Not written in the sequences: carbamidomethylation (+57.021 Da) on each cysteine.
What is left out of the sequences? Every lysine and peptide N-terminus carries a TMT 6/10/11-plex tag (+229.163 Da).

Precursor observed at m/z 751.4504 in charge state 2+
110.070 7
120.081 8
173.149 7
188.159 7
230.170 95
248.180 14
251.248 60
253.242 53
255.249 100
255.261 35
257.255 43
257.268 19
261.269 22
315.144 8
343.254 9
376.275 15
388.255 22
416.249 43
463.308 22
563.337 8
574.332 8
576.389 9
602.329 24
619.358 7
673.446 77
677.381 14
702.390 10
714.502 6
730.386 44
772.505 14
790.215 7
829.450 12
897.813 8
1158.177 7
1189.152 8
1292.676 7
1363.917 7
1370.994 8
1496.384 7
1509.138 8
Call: WWQVPLSK, confident
Elemental formula: C68[13C]8H114N14[15N]2O15
Calculated monoisotopic mass: 1500.8859 Da
Error: +0.3 ppm
Share of listed intensity explained: 44%
Cleavages seen: 7 of 7
Protein match: Large ribosomal subunit protein bL9m (A0A3Q2E4V0)
Location: 35-42
Neutral mass: 1500.886 Da
Order taken from the database: none
Peak annotations:
230.17 → intact tag
673.45 → y4
730.39 → b3
416.25 → b1
602.33 → b2
388.26 → a1
463.31 → y2
376.28 → y1
772.51 → y5
829.45 → b4
702.39 → a3
576.39 → y3
574.33 → a2

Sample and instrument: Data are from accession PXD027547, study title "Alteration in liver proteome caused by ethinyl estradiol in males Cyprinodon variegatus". The analysed material came from Cyprinodon variegatus. Conditions of this sample: run type: fraction series; material: liver; sex: male; TMT mix: 5 ethinyl estradiol 100 ng/L pools and 5 solvent control (DMSO) pools; time: 7 days exposure. The enzyme used for digestion was trypsin. The instrument was LTQ Orbitrap Elite.